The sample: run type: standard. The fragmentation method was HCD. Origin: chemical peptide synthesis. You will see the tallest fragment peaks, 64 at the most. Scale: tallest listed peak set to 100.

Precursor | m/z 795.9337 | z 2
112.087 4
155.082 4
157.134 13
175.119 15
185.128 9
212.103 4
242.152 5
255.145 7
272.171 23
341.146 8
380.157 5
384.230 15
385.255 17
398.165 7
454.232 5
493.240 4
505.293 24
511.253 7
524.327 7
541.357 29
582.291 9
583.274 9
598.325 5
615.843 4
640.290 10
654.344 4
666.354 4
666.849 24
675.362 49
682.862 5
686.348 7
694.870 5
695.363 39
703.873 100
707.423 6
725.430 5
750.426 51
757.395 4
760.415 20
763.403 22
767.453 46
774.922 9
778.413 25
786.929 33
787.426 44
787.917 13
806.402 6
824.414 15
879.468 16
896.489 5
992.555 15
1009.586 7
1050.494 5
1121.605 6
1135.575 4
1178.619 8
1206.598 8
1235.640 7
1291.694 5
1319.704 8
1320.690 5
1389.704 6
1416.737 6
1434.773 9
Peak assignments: {"112.087": "Imm-R-NH3", "155.082": "GP internal", "157.134": "a2", "175.119": "y1", "185.128": "b2", "212.103": "GPG internal", "242.152": "b3", "255.145": "y2-NH3", "272.171": "y2", "341.146": "PGGE internal", "385.255": "y3", "454.232": "PGGEL internal", "505.293": "y8++", "524.327": "y4-NH3", "541.357": "y4", "582.291": "b7", "583.274": "PGGELE internal", "598.325": "y10++", "666.354": "y12-H2O++", "666.849": "y12-NH3++", "675.362": "y12++", "694.870": "y13-H2O++", "703.873": "y13++", "750.426": "y6-NH3", "760.415": "y14++", "767.453": "y6", "786.929": "prec-H2O++", "787.426": "prec-NH3++", "806.402": "b9-H2O", "824.414": "b9", "879.468": "y7-NH3", "896.489": "y7", "992.555": "y8-NH3", "1009.586": "y8", "1121.605": "y9-NH3", "1178.619": "y10-NH3", "1206.598": "b12", "1235.640": "y11-NH3", "1291.694": "a13", "1319.704": "b13", "1389.704": "y13-NH3", "1416.737": "b14"}
Best match: ALGPGGELEPERLPR (high)
PTMs: none
Calculated monoisotopic mass: 1589.8526 Da
Mass error: +0.2 ppm
Share of listed intensity explained: 76%
Cleavages seen: 11 of 14
Order not fixed by the main ion series: P4-G5, G6-E7, P10-E11